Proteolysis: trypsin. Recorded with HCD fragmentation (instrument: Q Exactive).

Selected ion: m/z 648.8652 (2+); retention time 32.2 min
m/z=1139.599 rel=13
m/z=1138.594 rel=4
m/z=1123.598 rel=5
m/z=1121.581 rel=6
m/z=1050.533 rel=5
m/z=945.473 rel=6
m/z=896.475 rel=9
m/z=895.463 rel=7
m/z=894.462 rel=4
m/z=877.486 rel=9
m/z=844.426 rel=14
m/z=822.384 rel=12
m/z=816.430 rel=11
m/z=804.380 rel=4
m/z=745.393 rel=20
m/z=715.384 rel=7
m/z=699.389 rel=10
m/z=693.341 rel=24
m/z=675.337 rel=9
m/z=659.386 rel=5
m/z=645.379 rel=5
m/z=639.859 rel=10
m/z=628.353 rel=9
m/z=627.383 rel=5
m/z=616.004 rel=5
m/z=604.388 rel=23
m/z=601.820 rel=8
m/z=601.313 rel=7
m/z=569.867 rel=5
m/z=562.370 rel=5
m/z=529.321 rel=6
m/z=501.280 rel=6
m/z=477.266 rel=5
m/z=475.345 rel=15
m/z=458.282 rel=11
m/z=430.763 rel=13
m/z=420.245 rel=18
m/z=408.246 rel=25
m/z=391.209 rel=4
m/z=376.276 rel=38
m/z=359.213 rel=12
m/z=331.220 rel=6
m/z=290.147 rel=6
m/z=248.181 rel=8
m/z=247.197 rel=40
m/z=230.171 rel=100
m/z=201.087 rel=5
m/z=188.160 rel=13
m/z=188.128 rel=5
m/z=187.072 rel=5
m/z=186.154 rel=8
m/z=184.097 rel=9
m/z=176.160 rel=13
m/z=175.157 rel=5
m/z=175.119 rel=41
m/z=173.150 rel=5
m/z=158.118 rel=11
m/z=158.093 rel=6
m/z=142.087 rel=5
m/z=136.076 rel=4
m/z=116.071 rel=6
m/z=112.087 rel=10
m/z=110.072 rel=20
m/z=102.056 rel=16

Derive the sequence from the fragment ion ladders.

Precursor: m/z 648.8652; charge: 2+; neutral mass: 1295.716 Da.

y-ion ladder, read starting at the C-terminus, from H2O plus a proton (19.018):
y1 376.276: +357.258 = K(+229.16)
y2 475.345: +99.069 = V
y3 604.388: +129.043 = E
y? 877.486: +273.098 = a gap that may be C(+57.02) + L/I, or S + W (this step gives no order)
From the last y ion to the intact peptide (MH+): 419.24 = W(+3.99) with the terminal +229.16

b series | from N-terminus | start H+ (1.007):
b1 420.245: +419.238 = W(+3.99) with the terminal +229.16
b2 477.266: +57.021 = G
b4 693.341: +216.075 = a gap that may be D + T, or E + S (this step gives no order)
b5 822.384: +129.043 = E
From the last b ion up to MH+ less water: 456.33 = a gap that may be K(+229.16) + V (this step gives no order)

From these steps alone: (+229.16)-W(+3.99)G<gap 216.075>EVK(+229.16).

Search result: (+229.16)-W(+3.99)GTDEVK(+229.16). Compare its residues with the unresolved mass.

216.075 = TD (calculated 216.075)
Whole peptide: calculated 1295.713 Da, measured 1295.716.

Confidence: fairly high
Peak identities:
  102.056 immonium E
  230.171 cleaved tag
  376.276 y1
  420.245 b1
  475.345 y2
  477.266 b2
  604.388 y3
  639.859 precursor-H2O 2+
  675.337 b4-H2O
  693.341 b4
  804.380 b5-H2O
  822.384 b5
  877.486 y6